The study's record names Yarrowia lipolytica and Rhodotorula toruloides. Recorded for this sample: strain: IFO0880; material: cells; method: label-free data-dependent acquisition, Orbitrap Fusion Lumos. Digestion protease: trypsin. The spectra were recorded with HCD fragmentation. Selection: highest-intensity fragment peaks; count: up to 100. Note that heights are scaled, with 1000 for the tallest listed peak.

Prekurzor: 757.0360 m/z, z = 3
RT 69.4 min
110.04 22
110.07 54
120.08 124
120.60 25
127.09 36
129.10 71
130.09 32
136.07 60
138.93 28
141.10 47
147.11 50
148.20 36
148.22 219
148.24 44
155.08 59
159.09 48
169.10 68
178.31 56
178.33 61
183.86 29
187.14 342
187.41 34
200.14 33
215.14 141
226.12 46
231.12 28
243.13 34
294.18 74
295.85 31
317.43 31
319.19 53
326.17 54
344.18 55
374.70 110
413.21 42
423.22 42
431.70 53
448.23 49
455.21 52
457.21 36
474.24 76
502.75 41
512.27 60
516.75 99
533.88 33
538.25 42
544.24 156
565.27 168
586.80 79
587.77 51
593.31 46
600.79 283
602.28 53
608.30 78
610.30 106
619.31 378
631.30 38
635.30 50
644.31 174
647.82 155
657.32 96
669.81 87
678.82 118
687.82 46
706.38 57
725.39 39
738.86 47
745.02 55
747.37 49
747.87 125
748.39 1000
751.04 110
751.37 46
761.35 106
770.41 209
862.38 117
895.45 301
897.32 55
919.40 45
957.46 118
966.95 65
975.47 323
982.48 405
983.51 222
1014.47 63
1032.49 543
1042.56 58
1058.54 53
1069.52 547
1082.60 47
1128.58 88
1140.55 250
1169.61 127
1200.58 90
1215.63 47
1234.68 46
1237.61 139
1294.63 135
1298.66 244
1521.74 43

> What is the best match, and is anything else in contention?
* AKHPC(nem)EALGPASSFPLDEFK (99%)

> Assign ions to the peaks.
[(147.11, "y(1)"), (294.18, "y(2)"), (423.22, "y(3)"), (538.25, "y(4)"), (326.17, "y(5)++"), (748.39, "y(6)"), (374.70, "y(6)++"), (895.45, "y(7)"), (448.23, "y(7)++"), (982.48, "y(8)"), (1069.52, "y(9)"), (1140.55, "y(10)"), (1237.61, "y(11)"), (619.31, "y(11)++"), (1294.63, "y(12)"), (647.82, "y(12)++"), (966.95, "y(17)++"), (200.14, "b(2)"), (862.38, "b(7)"), (431.70, "b(7)++"), (975.47, "b(8)"), (1032.49, "b(9)"), (516.75, "b(9)++"), (565.27, "b(10)++"), (1200.58, "b(11)"), (600.79, "b(11)++"), (644.31, "b(12)++"), (687.82, "b(13)++"), (761.35, "b(14)++"), (129.10, "y(1)-H2O"), (130.09, "y(1)-NH3"), (610.30, "y(11)-H2O++"), (319.19, "b(3)-H2O"), (957.46, "b(8)-H2O"), (1014.47, "b(9)-H2O"), (635.30, "b(12)-H2O++"), (678.82, "b(13)-H2O++"), (751.04, "precursor-H2O+++"), (751.37, "precursor-NH3+++"), (127.09, "GP-CO internal"), (141.10, "PA-CO internal"), (155.08, "GP internal"), (169.10, "PA internal"), (226.12, "GPA internal"), (455.21, "PLDE internal"), (602.28, "PLDEF internal"), (110.07, "imm. H"), (120.08, "imm. F")]
Likely also present: TIESVNVIISM(ox)YK (2+), giving b(2) 215.14, b(3) 344.18, y(4) 544.24, y(5) 657.32, y(6) 770.41, y(10) 1169.61, y(11) 1298.66